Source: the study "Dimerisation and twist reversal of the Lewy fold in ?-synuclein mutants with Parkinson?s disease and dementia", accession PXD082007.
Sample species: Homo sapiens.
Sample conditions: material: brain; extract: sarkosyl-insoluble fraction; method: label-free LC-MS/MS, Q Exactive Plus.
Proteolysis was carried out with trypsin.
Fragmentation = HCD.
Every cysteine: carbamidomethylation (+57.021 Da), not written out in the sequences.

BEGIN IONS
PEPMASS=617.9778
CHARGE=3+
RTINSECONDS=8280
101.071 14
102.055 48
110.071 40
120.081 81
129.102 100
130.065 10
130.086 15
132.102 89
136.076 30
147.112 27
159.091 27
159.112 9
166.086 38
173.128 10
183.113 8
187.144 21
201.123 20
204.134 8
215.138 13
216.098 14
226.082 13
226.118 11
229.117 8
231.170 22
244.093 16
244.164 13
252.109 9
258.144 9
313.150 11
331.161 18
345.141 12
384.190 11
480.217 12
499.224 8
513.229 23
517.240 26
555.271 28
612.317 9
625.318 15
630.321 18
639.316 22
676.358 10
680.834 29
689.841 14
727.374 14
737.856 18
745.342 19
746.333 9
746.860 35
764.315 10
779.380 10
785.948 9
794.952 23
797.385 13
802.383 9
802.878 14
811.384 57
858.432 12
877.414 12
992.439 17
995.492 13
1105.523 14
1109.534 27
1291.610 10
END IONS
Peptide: SDKWIDIHNPATNEVI, 99%
Calculated monoisotopic mass: 1850.9163 Da
Share of listed intensity explained: 58%
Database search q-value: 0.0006
From protein: Methylmalonate-semialdehyde/malonate-semialdehyde dehydrogenase [acylating], mitochondrial (ALDH6A1, Q02252)
Residues: 53-68
Precursor neutral mass: 1850.912 Da
Marked peaks: y1 at 132.102, b14++ at 811.384, Imm-E at 102.055, Imm-H at 110.071, b3++ at 166.086, b13++ at 746.860, b12-H2O++ at 680.834, b9++ at 555.271, b9 at 1109.534, Imm-W at 159.091, b4 at 517.240, internal-PATNE at 513.229, y2 at 231.170, b11++ at 639.316, internal-ID-CO at 201.123, b5 at 630.321, b13-H2O++ at 737.856, b3 at 331.161, internal-NE at 244.093, b12++ at 689.841, b14-H2O++ M+1 at 802.878, internal-TN at 216.098, internal-NE-H2O at 226.082, b8 at 995.492, b7 at 858.432, internal-DIHN at 480.217, internal-TNE at 345.141, b3-H2O at 313.150, internal-NPAT at 384.190, b5-H2O at 612.317, b14-H2O++ at 802.383, internal-HN at 252.109, b4-H2O at 499.224, internal-ID at 229.117